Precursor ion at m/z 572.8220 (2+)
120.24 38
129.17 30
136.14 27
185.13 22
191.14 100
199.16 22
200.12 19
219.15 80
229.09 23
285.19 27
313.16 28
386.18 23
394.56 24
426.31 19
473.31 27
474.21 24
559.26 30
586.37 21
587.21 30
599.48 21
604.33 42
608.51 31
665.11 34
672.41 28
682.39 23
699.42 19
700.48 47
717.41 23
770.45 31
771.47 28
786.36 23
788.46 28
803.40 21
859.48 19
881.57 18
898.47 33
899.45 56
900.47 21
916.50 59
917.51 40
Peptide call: AFTGNILAAGLP
Probability: 99%
Not ruled out: -
Mods: none
Molecular formula: C53H85N13O15
Calculated mass: 1143.6288 Da
Share of listed intensity explained: 52%
Bond coverage: 6 of 11
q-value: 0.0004
Source protein: Cell division control protein 6 homolog (Cdc6, O89033)
Location: 551-562
Residues whose order the peaks leave open: A1-F2, T3-I6, L11-P12
Fragment assignments: 120.24 = imm F, 191.14 = a2, 219.15 = b2, 229.09 = y2, 473.31 = b5-H2O, 586.37 = b6-H2O, 604.33 = b6, 699.42 = b7-H2O, 717.41 = b7, 770.45 = b8-H2O, 788.46 = b8, 859.48 = b9, 898.47 = b10-H2O, 899.45 = b10-NH3, 900.47 = b10-NH3 13C, 916.50 = b10, 917.51 = b10 13C

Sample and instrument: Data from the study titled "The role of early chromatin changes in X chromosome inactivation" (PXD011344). Sample from Mus musculus. Recorded for this sample: strain: TX1072 female embryonic stem cell line or derived clone; material: embryonic stem cell nuclear extract; extract: anti-FLAG immunoprecipitation, on-bead digest. Peptides were produced with trypsin as the protease. Setup: Orbitrap Fusion, HCD. MS2 resolution: low (0.5 m/z tolerance).